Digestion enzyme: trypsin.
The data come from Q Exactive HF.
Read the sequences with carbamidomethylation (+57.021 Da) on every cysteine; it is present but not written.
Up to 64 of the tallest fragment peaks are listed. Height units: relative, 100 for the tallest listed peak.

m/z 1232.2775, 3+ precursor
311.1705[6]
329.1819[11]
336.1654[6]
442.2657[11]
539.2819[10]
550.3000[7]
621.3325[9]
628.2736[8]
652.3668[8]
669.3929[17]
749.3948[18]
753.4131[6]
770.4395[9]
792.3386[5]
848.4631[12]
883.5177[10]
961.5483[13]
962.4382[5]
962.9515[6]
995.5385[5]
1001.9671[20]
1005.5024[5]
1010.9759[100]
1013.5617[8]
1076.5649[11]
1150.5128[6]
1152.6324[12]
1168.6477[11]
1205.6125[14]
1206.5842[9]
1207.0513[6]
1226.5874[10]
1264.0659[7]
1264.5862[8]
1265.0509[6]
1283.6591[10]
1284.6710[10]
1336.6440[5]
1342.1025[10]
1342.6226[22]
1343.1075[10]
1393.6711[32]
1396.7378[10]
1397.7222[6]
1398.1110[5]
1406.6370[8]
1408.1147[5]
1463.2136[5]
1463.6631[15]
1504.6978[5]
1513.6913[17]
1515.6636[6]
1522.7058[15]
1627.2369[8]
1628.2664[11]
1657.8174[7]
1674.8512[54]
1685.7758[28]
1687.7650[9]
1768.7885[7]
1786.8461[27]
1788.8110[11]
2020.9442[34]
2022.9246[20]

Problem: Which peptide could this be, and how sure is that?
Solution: AKELNLTLEGVDIYDPHTYEGMEDLVQAFVER
Estimated probability: 90%

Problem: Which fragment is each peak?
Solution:
mz,ion
311.1705,y5++
329.1819,b3
336.1654,internal PHT
442.2657,b4
539.2819,b5-NH3
550.3000,y4
621.3325,y5
628.2736,internal PHTYE
652.3668,b6-NH3
669.3929,b6
749.3948,y6
753.4131,b7-NH3
770.4395,b7
848.4631,y7
883.5177,b8
961.5483,y8
962.4382,y16++
995.5385,b9-NH3
1001.9671,y17-H2O++
1005.5024,b18++
1010.9759,y17++
1076.5649,y9
1168.6477,b11
1205.6125,y10
1206.5842,y20++
1226.5874,p-NH3+++
1264.0659,y21++
1283.6591,b12
1284.6710,b12 13C
1336.6440,y11
1342.1025,y23++
1393.6711,y12
1398.1110,y24-NH3++
1406.6370,y24++
1504.6978,y13-H2O
1513.6913,y26++
1522.7058,y13
1657.8174,b15-NH3
1674.8512,b15
1685.7758,y14
1768.7885,y15-H2O
1786.8461,y15
2020.9442,y17